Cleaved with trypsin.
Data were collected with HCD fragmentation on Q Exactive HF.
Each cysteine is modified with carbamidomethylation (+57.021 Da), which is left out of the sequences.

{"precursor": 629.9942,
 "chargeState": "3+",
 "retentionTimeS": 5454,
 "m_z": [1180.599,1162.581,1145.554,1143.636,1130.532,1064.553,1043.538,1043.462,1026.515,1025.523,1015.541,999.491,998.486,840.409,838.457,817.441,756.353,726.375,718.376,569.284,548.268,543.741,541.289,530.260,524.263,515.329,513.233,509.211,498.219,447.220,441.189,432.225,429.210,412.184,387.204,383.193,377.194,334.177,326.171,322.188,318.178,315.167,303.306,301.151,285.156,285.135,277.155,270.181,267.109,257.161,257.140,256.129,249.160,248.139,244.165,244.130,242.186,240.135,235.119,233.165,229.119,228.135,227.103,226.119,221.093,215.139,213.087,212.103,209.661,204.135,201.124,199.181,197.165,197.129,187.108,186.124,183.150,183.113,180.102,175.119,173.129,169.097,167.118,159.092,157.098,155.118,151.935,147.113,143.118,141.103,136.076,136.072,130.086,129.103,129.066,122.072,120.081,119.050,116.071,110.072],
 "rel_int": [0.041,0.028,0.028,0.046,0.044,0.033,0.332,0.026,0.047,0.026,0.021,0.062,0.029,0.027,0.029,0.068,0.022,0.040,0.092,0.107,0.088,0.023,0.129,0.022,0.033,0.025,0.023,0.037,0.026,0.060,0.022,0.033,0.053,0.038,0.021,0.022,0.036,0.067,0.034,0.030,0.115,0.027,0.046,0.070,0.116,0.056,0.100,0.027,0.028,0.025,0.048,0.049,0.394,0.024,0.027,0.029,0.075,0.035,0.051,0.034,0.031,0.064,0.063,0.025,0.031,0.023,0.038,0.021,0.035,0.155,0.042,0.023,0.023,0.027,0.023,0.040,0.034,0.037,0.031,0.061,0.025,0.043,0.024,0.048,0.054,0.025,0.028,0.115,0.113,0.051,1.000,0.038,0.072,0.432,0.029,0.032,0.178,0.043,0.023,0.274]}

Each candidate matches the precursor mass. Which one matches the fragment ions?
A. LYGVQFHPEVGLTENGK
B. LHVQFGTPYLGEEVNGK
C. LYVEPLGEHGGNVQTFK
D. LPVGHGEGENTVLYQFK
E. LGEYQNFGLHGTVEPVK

Option A. Looking at matched b and y ions, we get 11 for A, 4 for B, 3 for C, 1 for D and 1 for E.

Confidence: 0.99
Fragment matches: 147.113 [y1], 204.135 [y2], 318.178 [y3], 447.220 [y4], 548.268 [y5], 718.376 [y7], 817.441 [y8], 1043.538 [y10], 1180.599 [y11], 277.155 [b2], 334.177 [b3], 129.103 [y1-H2O], 130.086 [y1-NH3], 186.124 [y2-H2O], 187.108 [y2-NH3], 301.151 [y3-NH3], 429.210 [y4-H2O], 530.260 [y5-H2O], 1025.523 [y10-H2O], 1026.515 [y10-NH3], 1162.581 [y11-H2O], 249.160 [a2], 157.098 [internal GV], 197.129 [internal LT-H2O], 201.124 [internal EV-CO], 215.139 [internal LT], 221.093 [internal YG], 227.103 [internal PE], 228.135 [internal VQ], 229.119 [internal EV], 235.119 [internal HP], 257.140 [internal FH-CO], 270.181 [internal VGL], 285.135 [internal FH], 285.156 [internal GVQ], 326.171 [internal PEV], 383.193 [internal PEVG], 432.225 [internal GVQF], 110.072 [imm H], 120.081 [imm F], 136.076 [imm Y]